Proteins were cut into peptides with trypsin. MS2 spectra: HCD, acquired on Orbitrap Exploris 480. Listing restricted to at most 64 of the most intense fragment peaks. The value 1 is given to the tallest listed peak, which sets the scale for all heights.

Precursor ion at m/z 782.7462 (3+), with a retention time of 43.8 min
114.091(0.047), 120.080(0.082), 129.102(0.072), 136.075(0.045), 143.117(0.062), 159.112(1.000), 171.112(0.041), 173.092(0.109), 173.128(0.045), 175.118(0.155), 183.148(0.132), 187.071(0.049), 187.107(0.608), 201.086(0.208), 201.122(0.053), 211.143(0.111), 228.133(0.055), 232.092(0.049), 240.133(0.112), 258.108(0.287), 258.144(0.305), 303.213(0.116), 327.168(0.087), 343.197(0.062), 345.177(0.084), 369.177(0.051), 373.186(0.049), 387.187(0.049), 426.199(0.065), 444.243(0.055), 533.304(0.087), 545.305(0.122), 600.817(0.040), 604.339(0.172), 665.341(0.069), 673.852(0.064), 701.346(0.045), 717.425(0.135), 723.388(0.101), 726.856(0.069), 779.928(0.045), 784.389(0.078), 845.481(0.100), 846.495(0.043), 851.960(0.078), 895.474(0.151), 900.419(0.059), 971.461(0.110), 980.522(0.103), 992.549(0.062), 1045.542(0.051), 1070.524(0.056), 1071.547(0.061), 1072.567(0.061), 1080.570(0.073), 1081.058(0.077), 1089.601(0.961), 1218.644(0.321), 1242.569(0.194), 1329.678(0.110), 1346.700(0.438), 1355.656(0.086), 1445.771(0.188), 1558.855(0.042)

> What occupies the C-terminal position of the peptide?
That is arginine (R).

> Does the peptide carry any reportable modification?
Negative.

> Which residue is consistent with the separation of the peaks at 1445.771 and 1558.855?
Observed difference: 113.084. Matching residue: leucine or isoleucine (L/I). Residue mass: 113.084.

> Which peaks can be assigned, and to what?
120.080 is immonium F, 143.117 is int. VA-CO, 159.112 is a2, 171.112 is int. VA, 173.092 is int. AT, 173.128 is int. LS-CO, 175.118 is y1, 187.071 is int. EG, 187.107 is b2, 201.086 is int. AE, 201.122 is int. LS, 228.133 is int. VQ, 232.092 is int. SGS, 240.133 is b3-H2O, 258.108 is int. QE, 258.144 is b3, 303.213 is y2, 345.177 is int. LSGS, 369.177 is b4-H2O, 373.186 is int. PFQ, 387.187 is b4, 426.199 is b5-H2O, 533.304 is y4, 545.305 is y9^2+, 600.817 is y10-H2O^2+, 604.339 is y5, 665.341 is y11-NH3^2+, 673.852 is y11^2+, 701.346 is b8, 717.425 is y6, 723.388 is y12^2+, 779.928 is y13^2+, 845.481 is y7, 851.960 is y15^2+, 895.474 is y16^2+, 980.522 is y18^2+, 992.549 is y8, 1072.567 is y9-NH3, 1080.570 is y20^2+, 1089.601 is y9, 1218.644 is y10, 1329.678 is y11-NH3, 1346.700 is y11, 1445.771 is y12, 1558.855 is y13

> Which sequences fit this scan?
SVAEGLSGSLVQEPFQLATEKR
Probability correct: 99%

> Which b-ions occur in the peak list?
b2, b3, b4 and b8.

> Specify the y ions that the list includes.
y1, y2, y4, y5, y6, y7, y8, y9, y10, y11, y12, y13, y15, y16, y18 and y20.

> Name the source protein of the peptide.
Targeting protein for Xklp2 (TPX2, Q9ULW0), residues 646 to 667.

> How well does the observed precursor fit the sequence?
Since the calculated m/z is 782.7482, the error works out to -2.5 ppm.